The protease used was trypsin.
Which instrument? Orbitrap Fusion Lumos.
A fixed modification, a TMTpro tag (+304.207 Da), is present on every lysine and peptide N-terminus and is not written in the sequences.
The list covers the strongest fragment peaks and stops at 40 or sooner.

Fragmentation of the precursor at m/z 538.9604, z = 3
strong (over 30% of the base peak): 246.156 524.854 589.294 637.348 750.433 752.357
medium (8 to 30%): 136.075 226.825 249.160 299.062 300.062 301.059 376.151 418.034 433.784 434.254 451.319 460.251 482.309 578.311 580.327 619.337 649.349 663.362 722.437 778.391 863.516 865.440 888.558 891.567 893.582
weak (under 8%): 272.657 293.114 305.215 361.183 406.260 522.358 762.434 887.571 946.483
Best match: TSSGILYEVDAR
How sure: almost certain, 99%
Molecular formula: C64[13C]7H116N16[15N]2O24; Matched intensity: 59%; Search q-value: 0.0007; Neutral mass: 1613.859 Da; Stretches of unproven order: A11-R12
Ions assigned:
136.075: imm Y
246.156: y2
293.114: int(YE)
305.215: intact tag
361.183: y3
406.260: b1
460.251: y4
580.327: b3
589.294: y5
619.337: b4-H2O
637.348: b4
722.437: a5
750.433: b5
752.357: y6
863.516: b6
865.440: y7